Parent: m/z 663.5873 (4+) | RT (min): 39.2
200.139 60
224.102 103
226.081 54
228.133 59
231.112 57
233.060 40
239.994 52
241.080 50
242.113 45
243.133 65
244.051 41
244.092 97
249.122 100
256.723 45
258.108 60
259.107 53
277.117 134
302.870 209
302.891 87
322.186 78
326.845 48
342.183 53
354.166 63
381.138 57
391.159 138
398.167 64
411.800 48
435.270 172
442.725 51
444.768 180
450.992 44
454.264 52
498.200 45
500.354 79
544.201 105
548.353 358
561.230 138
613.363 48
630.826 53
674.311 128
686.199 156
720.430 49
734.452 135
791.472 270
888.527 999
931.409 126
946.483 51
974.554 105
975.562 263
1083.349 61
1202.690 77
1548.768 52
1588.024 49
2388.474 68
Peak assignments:
322.186  y(2)
435.270  y(3)
548.353  y(4)
734.452  y(6)
791.472  y(7)
888.527  y(8)
444.768  y(8)^2+
975.562  y(9)
1202.690  y(11)
398.167  b(4)
561.230  b(5)
674.311  b(6)
931.409  b(8)
381.138  b(4)-17
544.201  b(5)-17
200.139  internal NL-28
224.102  internal SPG-18
226.081  internal NE-18
228.133  internal NL
242.113  internal SPG
243.133  internal EI
244.092  internal NE
249.122  internal EF-28
258.108  internal QE
259.107  internal EF-18
277.117  internal EF
391.159  internal FEN
454.264  internal PGSVI
First choice: GPNEYIQEIEFENLSPGSVIIFR (almost certain, 99%)
Chemical formula: C121H183N29O38; Precursor error: -2.9 ppm; Explained intensity: 71%; Bond coverage: 12 of 22; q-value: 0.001; Protein: Glycogen debranching enzyme (Agl, F8VPN4); Species: Mus musculus; Order taken from the database: G1-E4, Q7-E8, I9-E12, N13-L14, S18-V19, F22-R23

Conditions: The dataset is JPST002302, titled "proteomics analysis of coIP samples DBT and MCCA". Species: Mus musculus. Conditions of this sample: treatment: anti-MCCA antibody pull-down. Proteins were digested with trypsin. Acquisition: HCD on Q Exactive.